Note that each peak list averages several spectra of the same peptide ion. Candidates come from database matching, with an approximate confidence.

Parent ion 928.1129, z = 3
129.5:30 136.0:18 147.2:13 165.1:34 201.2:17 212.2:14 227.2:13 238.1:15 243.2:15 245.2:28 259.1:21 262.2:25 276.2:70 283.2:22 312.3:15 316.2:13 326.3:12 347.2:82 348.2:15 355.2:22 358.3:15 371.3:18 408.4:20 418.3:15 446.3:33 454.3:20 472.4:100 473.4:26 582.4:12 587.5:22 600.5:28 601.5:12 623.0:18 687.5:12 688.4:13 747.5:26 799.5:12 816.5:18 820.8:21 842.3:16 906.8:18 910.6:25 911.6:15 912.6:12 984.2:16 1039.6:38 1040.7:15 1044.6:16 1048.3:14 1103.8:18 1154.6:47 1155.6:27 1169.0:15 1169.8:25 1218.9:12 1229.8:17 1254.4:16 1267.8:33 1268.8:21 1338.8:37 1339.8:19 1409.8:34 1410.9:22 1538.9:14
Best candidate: M[Oxidation]QAVNQQLDEAEAAIDEYFKPIDK, probability 0.99
Modifications: oxidation on M1
Molecular formula: C121H188N30O43S
Matched intensity: 69%
Backbone bonds with an ion: 19 of 23
Fragment annotation:
imm(Y)	136.0
y1	147.2
y2-NH3	245.2
b2-NH3	259.1
y2	262.2
b2	276.2
b3	347.2
y3-NH3	358.3
a4	418.3
b4	446.3
y4-H2O	454.3
y4	472.4
y4 M+1	473.4
b10^2	587.5
y5	600.5
y5 M+1	601.5
b11^2	623.0
b12^2	687.5
b6	688.4
y6	747.5
b7-NH3	799.5
b7	816.5
y7	910.6
y17^2	984.2
y8	1039.6
y8 M+1	1040.7
b9	1044.6
y18^2	1048.3
y9	1154.6
y20^2	1169.0
y21^2	1218.9
y22^2	1254.4
y10	1267.8
y10 M+1	1268.8
y11	1338.8
y11 M+1	1339.8
y12	1409.8
y12 M+1	1410.9
y13	1538.9

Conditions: The sample was prepared from Zea mays. Acquired with HCD fragmentation. Expect fragment mass errors of up to 0.5 m/z.